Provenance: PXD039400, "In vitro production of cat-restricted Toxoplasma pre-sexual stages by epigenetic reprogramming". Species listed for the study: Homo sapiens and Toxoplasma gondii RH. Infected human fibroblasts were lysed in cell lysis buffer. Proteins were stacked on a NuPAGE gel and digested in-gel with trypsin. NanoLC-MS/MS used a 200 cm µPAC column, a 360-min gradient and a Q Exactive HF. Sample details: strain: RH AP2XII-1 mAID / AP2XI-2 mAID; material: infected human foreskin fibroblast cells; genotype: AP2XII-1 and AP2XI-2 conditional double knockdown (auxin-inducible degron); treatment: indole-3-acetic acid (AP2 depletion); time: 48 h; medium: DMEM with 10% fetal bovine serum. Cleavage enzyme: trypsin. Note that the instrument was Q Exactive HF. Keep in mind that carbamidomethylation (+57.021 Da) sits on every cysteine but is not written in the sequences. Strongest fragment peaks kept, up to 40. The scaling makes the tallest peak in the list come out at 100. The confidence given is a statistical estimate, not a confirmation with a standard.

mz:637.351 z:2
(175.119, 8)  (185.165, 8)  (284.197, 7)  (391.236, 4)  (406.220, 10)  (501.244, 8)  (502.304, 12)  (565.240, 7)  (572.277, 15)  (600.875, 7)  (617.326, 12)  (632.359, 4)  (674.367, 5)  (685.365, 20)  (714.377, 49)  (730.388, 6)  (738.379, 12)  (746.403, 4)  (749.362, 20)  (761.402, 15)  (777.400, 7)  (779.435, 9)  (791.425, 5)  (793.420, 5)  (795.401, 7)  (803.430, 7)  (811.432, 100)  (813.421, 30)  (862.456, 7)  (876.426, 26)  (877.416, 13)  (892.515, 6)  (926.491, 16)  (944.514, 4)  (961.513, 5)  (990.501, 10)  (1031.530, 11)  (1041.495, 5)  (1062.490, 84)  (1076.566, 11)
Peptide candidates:
#1 GLLLQLAGGM[Oxidation]ER - 0.90
Chemical formula: C54H96N16O17S
Calculated mass: 1272.6860 Da
Share of listed intensity explained: 23%
Bond coverage: 5 of 11
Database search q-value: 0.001
From protein: DNA replication licensing factor, putative (BN1205_037560, A0A0F7VB69)
Protein positions: 458-469
Taxon: Toxoplasma gondii
Fragment annotation: 175.119 [y1] | 565.240 [y5] | 749.362 [y7] | 877.416 [y8] | 990.501 [y9] | 284.197 [b3] | 501.244 [y5-CH4SO] | 572.277 [y6-CH4SO] | 685.365 [y7-CH4SO] | 813.421 [y8-CH4SO]